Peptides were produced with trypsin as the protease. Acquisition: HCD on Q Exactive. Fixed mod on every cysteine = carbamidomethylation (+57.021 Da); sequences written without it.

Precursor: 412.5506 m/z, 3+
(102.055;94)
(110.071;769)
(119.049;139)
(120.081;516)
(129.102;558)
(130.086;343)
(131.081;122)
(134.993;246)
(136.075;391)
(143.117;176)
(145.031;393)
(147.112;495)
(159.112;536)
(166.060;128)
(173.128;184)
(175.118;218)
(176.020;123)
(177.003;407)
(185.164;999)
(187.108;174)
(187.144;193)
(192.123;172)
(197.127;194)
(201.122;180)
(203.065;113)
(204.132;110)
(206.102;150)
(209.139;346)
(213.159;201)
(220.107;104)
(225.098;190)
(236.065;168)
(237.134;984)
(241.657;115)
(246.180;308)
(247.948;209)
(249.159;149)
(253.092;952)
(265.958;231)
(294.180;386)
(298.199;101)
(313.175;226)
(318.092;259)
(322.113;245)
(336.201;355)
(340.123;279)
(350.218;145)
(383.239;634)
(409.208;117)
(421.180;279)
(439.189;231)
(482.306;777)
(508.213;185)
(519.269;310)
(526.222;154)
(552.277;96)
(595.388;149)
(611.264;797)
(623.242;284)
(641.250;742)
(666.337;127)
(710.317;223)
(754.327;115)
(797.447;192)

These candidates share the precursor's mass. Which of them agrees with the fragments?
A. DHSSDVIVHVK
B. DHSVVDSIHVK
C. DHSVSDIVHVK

C, sequence DHSVSDIVHVK. Matching b and y ions: 12 for A, 8 for B and 15 for C.

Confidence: 99%
Fragment assignments: y1 = 147.112; y2 = 246.180; y3 = 383.239; y3 2+ = 192.123; y4 = 482.306; y4 2+ = 241.657; y5 = 595.388; y5 2+ = 298.199; y7 = 797.447; b2 = 253.092; b3 = 340.123; b4 = 439.189; b5 = 526.222; b6 = 641.250; b7 = 754.327; y1-H2O = 129.102; y1-NH3 = 130.086; b3-H2O = 322.113; b4-H2O = 421.180; b5-H2O = 508.213; b6-H2O = 623.242; a2 = 225.098; int. VHV = 336.201; int. IVH = 350.218; Imm-H = 110.071